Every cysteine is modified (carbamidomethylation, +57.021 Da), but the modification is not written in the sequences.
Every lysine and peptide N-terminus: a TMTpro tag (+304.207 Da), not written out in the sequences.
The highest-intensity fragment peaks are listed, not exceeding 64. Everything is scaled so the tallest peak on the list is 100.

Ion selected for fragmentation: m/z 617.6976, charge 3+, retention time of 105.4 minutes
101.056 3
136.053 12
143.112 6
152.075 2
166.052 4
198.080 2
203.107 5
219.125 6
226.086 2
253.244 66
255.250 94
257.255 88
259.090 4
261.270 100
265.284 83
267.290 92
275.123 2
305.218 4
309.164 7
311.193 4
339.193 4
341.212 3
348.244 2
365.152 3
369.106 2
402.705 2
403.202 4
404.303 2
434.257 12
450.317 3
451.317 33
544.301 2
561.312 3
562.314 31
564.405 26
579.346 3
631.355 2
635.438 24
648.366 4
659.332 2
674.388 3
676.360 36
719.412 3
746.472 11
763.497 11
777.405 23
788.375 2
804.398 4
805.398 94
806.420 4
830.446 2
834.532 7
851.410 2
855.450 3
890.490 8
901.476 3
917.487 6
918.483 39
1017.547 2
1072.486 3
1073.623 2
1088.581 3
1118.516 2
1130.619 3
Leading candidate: EQNELVAQALK
P(correct): 99%
Close rivals: none found
Mods: only the fixed ones | Molecular formula: C69[13C]14H141N17[15N]4O25 | Matched intensity: 36% | Bond coverage: 10 of 10 | Precursor neutral mass: 1850.071 Da
Peak assignments:
101.056 3 n/a
136.053 12 n/a
143.112 6 n/a
152.075 2 n/a
166.052 4 n/a
198.080 2 n/a
203.107 5 n/a
219.125 6 n/a
226.086 2 n/a
253.244 66 n/a
255.250 94 n/a
257.255 88 n/a
259.090 4 n/a
261.270 100 n/a
265.284 83 n/a
267.290 92 n/a
275.123 2 n/a
305.218 4 n/a
309.164 7 n/a
311.193 4 n/a
339.193 4 n/a
341.212 3 n/a
348.244 2 n/a
365.152 3 n/a
369.106 2 n/a
402.705 2 n/a
403.202 4 n/a
404.303 2 n/a
434.257 12 b1
450.317 3 n/a
451.317 33 y1
544.301 2 b2-18
561.312 3 n/a
562.314 31 b2
564.405 26 y2
579.346 3 n/a
631.355 2 n/a
635.438 24 y3
648.366 4 a3
659.332 2 b3-17
674.388 3 n/a
676.360 36 b3
719.412 3 n/a
746.472 11 y4-17
763.497 11 y4
777.405 23 a4
788.375 2 b4-17
804.398 4 n/a
805.398 94 b4
806.420 4 n/a
830.446 2 n/a
834.532 7 y5
851.410 2 n/a
855.450 3 n/a
890.490 8 a5
901.476 3 n/a
917.487 6 n/a
918.483 39 b5
1017.547 2 b6
1072.486 3 n/a
1073.623 2 n/a
1088.581 3 b7
1118.516 2 n/a
1130.619 3 n/a

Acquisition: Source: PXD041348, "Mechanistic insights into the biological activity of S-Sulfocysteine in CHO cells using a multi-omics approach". In terms of species, the sample is from Cricetulus griseus. Recorded for this sample: run type: fraction series; strain: CHO-K1 GS; material: cells; extract: tryptic peptides, high pH reversed-phase fraction; fraction: fraction 2. Digest: trypsin. Spectra were acquired on timsTOF Pro.